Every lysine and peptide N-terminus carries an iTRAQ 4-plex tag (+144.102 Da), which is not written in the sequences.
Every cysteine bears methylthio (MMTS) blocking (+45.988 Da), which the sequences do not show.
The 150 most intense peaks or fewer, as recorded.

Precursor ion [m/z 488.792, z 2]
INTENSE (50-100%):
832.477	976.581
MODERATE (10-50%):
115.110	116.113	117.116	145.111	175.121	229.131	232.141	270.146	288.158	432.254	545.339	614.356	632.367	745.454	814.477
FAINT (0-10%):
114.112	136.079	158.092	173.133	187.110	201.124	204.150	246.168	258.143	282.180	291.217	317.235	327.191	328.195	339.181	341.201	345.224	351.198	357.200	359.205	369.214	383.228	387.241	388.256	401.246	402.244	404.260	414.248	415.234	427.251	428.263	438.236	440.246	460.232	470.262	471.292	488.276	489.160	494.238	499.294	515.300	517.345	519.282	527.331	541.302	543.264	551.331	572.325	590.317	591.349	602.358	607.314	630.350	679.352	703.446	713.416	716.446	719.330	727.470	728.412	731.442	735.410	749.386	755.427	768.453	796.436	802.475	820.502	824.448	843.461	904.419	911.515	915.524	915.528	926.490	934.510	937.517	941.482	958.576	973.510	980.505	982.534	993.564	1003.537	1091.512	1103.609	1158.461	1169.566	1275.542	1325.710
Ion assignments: 175.121 -> y1, 745.454 -> y7, 232.141 -> b1, 345.224 -> b2, 432.254 -> b3, 545.339 -> b4, 632.367 -> b5, 731.442 -> b6, 802.475 -> b7, 158.092 -> y1-NH3, 229.131 -> y2-NH3, 328.195 -> y3-NH3, 415.234 -> y4-NH3, 414.248 -> b3-H2O, 527.331 -> b4-H2O, 614.356 -> b5-H2O, 713.416 -> b6-H2O, 204.150 -> a1, 317.235 -> a2, 404.260 -> a3, 517.345 -> a4, 703.446 -> a6, 976.581 -> prec, 258.143 -> int. SVA, 114.112 -> reporter, 115.110 -> reporter, 116.113 -> reporter, 117.116 -> reporter
Candidate: SISISVAR (confident, 99%)
PTMs: only the fixed ones
Molecular formula: C39[13C]3H77N12[15N]O13
Theoretical neutral mass: 975.5835 Da
Bonds covered: 7 of 7
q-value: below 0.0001
From protein: Keratin, type II cytoskeletal 1 (KRT1, P04264)
Location: 75-82
Organism: Homo sapiens
Neutral mass: 975.569 Da

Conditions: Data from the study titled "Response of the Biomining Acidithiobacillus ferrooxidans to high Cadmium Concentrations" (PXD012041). The sample under study is from Acidithiobacillus ferrooxidans ATCC 53993. Experimental condition: strain: ATCC 53993; material: cells; itraq mix: control (114), adapted to 100 mM CdSO4 (115), 60 min shock in 75 mM CdSO4 (116). Cleaved with trypsin. Spectrometer: TripleTOF 5600.